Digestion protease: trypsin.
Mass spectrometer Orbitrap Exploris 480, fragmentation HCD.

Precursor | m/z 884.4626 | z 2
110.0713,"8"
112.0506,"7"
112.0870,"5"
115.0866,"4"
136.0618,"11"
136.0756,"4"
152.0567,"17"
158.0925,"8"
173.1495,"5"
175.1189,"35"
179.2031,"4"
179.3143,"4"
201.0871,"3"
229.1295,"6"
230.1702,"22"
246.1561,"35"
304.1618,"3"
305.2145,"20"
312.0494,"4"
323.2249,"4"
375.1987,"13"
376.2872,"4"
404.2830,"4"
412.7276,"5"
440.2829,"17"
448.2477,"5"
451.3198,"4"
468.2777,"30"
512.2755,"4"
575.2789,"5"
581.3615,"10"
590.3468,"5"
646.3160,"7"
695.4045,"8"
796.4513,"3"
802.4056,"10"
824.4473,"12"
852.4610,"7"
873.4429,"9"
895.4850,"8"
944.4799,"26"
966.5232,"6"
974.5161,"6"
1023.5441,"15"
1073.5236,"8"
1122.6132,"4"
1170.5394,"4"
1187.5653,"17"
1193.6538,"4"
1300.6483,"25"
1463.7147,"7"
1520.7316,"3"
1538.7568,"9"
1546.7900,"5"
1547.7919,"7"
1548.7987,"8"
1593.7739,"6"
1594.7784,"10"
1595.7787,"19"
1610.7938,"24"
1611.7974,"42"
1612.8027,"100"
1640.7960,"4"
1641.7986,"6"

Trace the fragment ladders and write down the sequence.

The precursor ion at m/z 884.4626 carries charge 2+, so its neutral mass is 1766.911 Da.

y ladder as read from the C-terminus, with water plus a proton (19.018) as the base:
y1 175.1189: +156.1011 = R
y2 246.1561: +71.0372 = A
y3 375.1987: +129.0426 = E
y5 575.2789: +200.0802 = a gap consistent with A + E
y6 646.3160: +71.0371 = A
y(n) 802.4056: +156.0896 = a gap consistent with R, or G + V
y(n) 873.4429: +71.0373 = A
y(n) 944.4799: +71.0370 = A
y(n) 1073.5236: +129.0437 = E
y(n) 1187.5653: +114.0417 = N
y(n) 1300.6483: +113.0830 = L/I
The whole peptide (MH+) lies 467.27 above the last y ion, matching Y with the terminal +304.21

b-ion ladder, read starting at the N-terminus, from a single proton (1.007):
b1 468.2777: +467.2704 = Y with the terminal +304.21
b2 581.3615: +113.0838 = L/I
b3 695.4045: +114.0430 = N
b4 824.4473: +129.0428 = E
b5 895.4850: +71.0377 = A
b6 966.5232: +71.0382 = A
b7 1023.5441: +57.0209 = G
b8 1122.6132: +99.0691 = V
b9 1193.6538: +71.0406 = A

The steps fix [+304.2071]-YLNEAAGVA[200.0802]EAR, where a mass stands for residues that they leave open. L = Leu or Ile.

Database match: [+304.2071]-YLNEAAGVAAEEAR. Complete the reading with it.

The gap of 200.0802 is AE, calculated 200.080.
The whole peptide comes to 1766.912 Da, against 1766.911 measured.

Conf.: 99%
Assignments: [(175.12, "y1+"), (246.16, "y2+"), (468.28, "b1+"), (944.48, "y10+"), (1300.65, "y13+"), (305.21, "tag ion"), (1187.57, "y12+"), (440.28, "a1+"), (1023.54, "b7+"), (375.20, "y3+"), (824.45, "b4+"), (802.41, "y8+"), (581.36, "b2+"), (873.44, "y9+"), (695.40, "b3+"), (158.09, "y1-NH3+"), (1073.52, "y11+"), (895.49, "b5+"), (646.32, "y6+"), (229.13, "y2-NH3+"), (966.52, "b6+"), (575.28, "y5+"), (112.09, "imm R-NH3"), (1122.61, "b8+"), (136.08, "imm Y"), (1193.65, "b9+"), (1170.54, "y12-NH3+"), (201.09, "int(EA)"), (796.45, "a4+")]